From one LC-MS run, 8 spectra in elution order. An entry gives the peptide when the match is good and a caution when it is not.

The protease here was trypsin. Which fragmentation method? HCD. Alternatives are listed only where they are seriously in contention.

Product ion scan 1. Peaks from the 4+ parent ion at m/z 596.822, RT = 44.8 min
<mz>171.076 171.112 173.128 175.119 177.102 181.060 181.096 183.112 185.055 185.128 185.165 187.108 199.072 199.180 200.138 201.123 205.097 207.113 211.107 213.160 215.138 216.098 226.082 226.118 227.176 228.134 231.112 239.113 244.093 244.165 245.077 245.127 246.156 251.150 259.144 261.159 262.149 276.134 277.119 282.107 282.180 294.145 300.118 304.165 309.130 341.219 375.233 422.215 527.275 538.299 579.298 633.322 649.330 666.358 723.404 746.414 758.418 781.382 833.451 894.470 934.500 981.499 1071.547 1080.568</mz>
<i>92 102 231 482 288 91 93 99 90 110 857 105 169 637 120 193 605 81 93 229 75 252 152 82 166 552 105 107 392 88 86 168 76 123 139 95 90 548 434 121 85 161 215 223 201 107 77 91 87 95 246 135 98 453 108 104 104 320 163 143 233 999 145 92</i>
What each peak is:
m/z 199.180: a2
m/z 666.358: y12++
m/z 934.500: y9
m/z 227.176: b2
m/z 833.451: y8
m/z 1071.547: y10
m/z 341.219: b3
m/z 758.418: y14++
m/z 746.414: y7
m/z 244.165: y2
m/z 527.275: y10-H2O++
What it could be: {"LINEPSDVALFLHTSGTTSRPK selected as M+1": 0.90}
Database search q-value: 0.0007

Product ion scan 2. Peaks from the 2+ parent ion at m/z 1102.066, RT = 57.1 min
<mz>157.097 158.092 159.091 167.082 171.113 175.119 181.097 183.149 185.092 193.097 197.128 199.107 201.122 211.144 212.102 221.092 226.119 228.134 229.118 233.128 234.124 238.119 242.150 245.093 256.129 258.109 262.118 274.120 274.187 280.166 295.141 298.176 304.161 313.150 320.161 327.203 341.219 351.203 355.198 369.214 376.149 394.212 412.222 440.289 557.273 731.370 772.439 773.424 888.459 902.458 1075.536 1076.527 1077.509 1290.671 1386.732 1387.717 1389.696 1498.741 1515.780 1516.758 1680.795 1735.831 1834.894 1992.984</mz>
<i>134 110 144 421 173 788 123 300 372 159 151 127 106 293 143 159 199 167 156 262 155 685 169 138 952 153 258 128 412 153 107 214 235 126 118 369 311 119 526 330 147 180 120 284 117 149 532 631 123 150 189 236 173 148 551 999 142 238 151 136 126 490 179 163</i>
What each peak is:
m/z 1387.717: y13
m/z 256.129: int(PSA)
m/z 175.119: y1
m/z 238.119: int(PSA-H2O)
m/z 773.424: y7
m/z 355.198: int(PSAV)
m/z 1735.831: y16
m/z 369.214: b4
m/z 341.219: a4
m/z 183.149: a2
m/z 211.144: b2
m/z 1498.741: y14-NH3
m/z 1076.527: y10
m/z 304.161: y2
m/z 298.176: b3
m/z 1834.894: y17
m/z 228.134: int(AVG)
m/z 1992.984: y19
m/z 280.166: b3-H2O
m/z 1515.780: y14
m/z 1290.671: y12
m/z 888.459: y8
m/z 412.222: int(PSAVG)
m/z 351.203: b4-H2O
m/z 320.161: int(VGY)
m/z 158.092: y1-NH3
What it could be: {"IPSAVGYQPTLSTDLGGLQ[Deamidated]ER": 0.80, "IPSAVGYQ[Deamidated]PTLSTDLGGLQER": 0.05}

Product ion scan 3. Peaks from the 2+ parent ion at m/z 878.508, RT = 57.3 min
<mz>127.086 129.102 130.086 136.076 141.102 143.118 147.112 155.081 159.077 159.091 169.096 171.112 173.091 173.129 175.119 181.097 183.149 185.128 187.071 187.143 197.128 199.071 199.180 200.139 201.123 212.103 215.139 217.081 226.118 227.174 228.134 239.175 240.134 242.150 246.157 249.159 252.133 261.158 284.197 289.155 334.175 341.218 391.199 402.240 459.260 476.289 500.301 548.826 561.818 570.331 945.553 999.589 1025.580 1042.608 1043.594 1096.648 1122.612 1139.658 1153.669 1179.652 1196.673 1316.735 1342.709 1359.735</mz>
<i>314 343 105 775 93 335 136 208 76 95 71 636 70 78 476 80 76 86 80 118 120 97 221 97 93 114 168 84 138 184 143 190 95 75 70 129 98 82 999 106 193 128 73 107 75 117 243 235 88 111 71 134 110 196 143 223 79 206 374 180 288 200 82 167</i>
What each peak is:
m/z 284.197: b3
m/z 136.076: Imm-Y
m/z 171.112: b2
m/z 175.119: y1
m/z 143.118: a2
m/z 127.086: int(GP-CO)
m/z 1196.673: y12
m/z 199.180: int(IL-CO)
m/z 155.081: int(GP)
m/z 1139.658: y11
m/z 1042.608: y10
m/z 334.175: int(LYG)
m/z 227.174: int(IL)
m/z 1179.652: y12-NH3
m/z 215.139: int(TL)
m/z 1359.735: y13
m/z 197.128: int(TL-H2O)
m/z 187.143: int(TL-CO)
m/z 570.331: y11++
m/z 1025.580: y10-NH3
m/z 252.133: int(GPP)
m/z 561.818: y11-NH3++
m/z 185.128: int(IA)
m/z 1342.709: y13-NH3
m/z 1122.612: y11-NH3
m/z 945.553: y9
m/z 246.157: y2
What it could be: {"GILLYGPPGSGK[Carbamyl]TLIAR": 0.80, "something unlisted": 0.20}

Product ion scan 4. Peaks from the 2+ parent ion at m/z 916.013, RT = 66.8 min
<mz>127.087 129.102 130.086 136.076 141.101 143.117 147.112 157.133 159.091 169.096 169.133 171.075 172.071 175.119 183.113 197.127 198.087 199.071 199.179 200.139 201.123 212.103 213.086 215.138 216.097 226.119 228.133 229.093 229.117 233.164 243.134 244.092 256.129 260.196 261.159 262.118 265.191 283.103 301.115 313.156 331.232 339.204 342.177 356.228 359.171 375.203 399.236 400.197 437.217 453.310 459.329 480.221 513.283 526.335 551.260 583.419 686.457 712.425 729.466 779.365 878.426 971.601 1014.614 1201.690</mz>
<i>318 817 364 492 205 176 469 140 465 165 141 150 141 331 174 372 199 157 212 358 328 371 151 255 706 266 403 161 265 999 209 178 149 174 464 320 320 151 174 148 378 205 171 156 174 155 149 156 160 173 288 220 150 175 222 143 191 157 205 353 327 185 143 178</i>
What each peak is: none made
What it could be: unassigned

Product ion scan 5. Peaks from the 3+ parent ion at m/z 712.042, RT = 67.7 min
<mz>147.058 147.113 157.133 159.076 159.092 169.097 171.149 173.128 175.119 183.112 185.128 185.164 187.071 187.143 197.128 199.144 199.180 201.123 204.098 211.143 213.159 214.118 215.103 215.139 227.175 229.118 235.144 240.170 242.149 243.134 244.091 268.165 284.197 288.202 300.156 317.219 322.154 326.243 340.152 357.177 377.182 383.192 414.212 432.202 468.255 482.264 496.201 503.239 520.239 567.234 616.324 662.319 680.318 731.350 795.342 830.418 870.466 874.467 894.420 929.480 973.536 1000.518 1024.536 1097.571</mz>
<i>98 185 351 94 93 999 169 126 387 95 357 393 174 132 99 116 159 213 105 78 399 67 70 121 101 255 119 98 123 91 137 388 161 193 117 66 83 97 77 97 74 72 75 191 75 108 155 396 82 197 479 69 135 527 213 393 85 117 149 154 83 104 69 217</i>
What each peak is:
m/z 731.350: y6-CH4SO
m/z 616.324: y5-CH4SO
m/z 213.159: b2
m/z 503.239: y4-CH4SO
m/z 185.164: a2
m/z 830.418: y7-CH4SO
m/z 268.165: int(VPA)
m/z 175.119: y1
m/z 1097.571: y10-CH4SO
m/z 795.342: y6
m/z 567.234: y4
m/z 432.202: y3-CH4SO
m/z 496.201: y3
m/z 894.420: y7
m/z 680.318: y5
m/z 300.156: int(DLA)
m/z 874.467: b8
m/z 482.264: int(PAVVD)
m/z 1000.518: y9-CH4SO
m/z 357.177: int(LQD)
m/z 326.243: b3
m/z 973.536: b9
m/z 322.154: y2
What it could be: {"VLLQDFTGVPAVVDLAC[Propionamide]M[Oxidation]R": 0.90}
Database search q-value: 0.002

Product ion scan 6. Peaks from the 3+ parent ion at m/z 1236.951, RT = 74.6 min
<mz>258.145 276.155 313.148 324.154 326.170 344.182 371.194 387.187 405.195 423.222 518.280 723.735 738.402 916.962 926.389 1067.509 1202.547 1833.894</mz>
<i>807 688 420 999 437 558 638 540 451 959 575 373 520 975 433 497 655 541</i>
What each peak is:
m/z 324.154: int(PPE)
m/z 916.962: y16++
m/z 423.222: int(PPEV)
m/z 258.145: y2-H2O
m/z 276.155: y2
m/z 371.194: int(LEQ)
m/z 518.280: y4
m/z 344.182: int(LET)
m/z 387.187: y3-H2O
m/z 1067.509: y9
m/z 405.195: y3
m/z 326.170: int(PEV)
m/z 313.148: b4-H2O
What it could be: {"TASAIESFALEQLETNVAPPEVTELYSADILEEK selected as M+1": 0.50, "TASAIESFALEQLETN[Deamidated]VAPPEVTELYSADILEEK": 0.05, "something unlisted": 0.45}

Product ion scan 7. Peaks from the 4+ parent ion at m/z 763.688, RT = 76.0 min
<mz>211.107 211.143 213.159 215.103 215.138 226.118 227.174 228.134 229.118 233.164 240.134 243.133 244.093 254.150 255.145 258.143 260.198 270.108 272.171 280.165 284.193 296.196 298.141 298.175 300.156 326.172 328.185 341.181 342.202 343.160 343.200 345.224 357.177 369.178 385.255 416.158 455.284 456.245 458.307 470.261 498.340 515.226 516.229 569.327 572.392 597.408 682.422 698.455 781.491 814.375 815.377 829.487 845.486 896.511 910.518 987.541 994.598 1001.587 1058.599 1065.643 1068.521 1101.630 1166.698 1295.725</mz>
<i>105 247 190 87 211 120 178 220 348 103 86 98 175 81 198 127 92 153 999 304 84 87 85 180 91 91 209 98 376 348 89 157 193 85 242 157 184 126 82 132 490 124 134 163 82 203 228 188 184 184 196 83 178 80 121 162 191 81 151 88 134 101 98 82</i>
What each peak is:
m/z 272.171: y2
m/z 498.340: y4
m/z 342.202: int(DLL)
m/z 343.160: b3
m/z 280.165: int(VTP-H2O)
m/z 385.255: y3
m/z 228.134: b2
m/z 328.185: int(LDV)
m/z 597.408: y5
m/z 255.145: y2-NH3
m/z 357.177: int(QDL)
m/z 994.598: y10-CH4SO
m/z 698.455: y6
m/z 781.491: y7-CH4SO
m/z 455.284: int(DLLL)
m/z 298.175: int(VTP)
m/z 845.486: y7
m/z 569.327: b5
m/z 1058.599: y10
m/z 470.261: int(QDLL)
m/z 258.143: int(SLG)
m/z 456.245: b4
m/z 910.518: b8
m/z 211.107: b2-NH3
m/z 300.156: int(GLE)
m/z 1065.643: y11-CH4SO
m/z 240.134: int(SLG-H2O)
m/z 1295.725: y13-CH4SO
m/z 1001.587: y9
What it could be: {"VQDLLLLDVTPLSLGLETAGGVM[Oxidation]TVLIPR selected as M+2": 0.99}
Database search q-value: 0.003

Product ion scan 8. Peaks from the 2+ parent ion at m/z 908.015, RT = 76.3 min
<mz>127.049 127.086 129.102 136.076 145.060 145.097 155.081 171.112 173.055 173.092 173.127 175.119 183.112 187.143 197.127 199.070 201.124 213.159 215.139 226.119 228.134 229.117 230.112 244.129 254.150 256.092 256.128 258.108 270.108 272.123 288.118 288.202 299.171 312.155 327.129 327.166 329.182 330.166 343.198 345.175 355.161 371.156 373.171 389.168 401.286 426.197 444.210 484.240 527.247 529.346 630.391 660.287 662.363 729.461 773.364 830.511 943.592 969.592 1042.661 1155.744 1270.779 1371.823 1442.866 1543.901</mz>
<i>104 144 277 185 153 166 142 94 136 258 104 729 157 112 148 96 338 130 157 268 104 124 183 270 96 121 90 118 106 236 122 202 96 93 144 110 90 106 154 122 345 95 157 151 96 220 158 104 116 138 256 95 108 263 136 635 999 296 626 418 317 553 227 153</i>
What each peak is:
m/z 943.592: y8
m/z 175.119: y1
m/z 830.511: y7
m/z 1042.661: y9
m/z 1371.823: y12
m/z 1155.744: y10
m/z 355.161: b4-H2O
m/z 201.124: int(VT)
m/z 1270.779: y11
m/z 244.129: a3
m/z 729.461: y6
m/z 173.092: int(TA)
m/z 630.391: y5
m/z 272.123: b3
m/z 1442.866: y13
m/z 426.197: b5-H2O
m/z 288.202: y2
m/z 230.112: int(TQ)
m/z 145.097: int(TA-CO)
m/z 444.210: b5
m/z 215.139: int(LT)
m/z 183.112: int(VT-H2O)
m/z 373.171: b4
m/z 343.198: int(TQI)
m/z 145.060: a2
m/z 1543.901: y14
m/z 389.168: int(TATD)
m/z 197.127: int(LT-H2O)
m/z 155.081: int(TA-H2O)
m/z 529.346: y4
m/z 173.055: b2
m/z 773.364: b8
m/z 213.159: int(LV)
m/z 229.117: int(DL)
m/z 345.175: a4
m/z 288.118: int(ATD)
m/z 527.247: b6-H2O
m/z 187.143: int(LT-CO)
m/z 270.108: int(ATD-H2O)
m/z 330.166: int(TDL)
m/z 173.127: int(VT-CO)
m/z 401.286: y3
m/z 660.287: b7
m/z 312.155: int(TDL-H2O)
m/z 329.182: int(VTQ)
What it could be: {"[Formyl]-SGVTATDLVLTVTQILR": 0.80, "something unlisted": 0.20}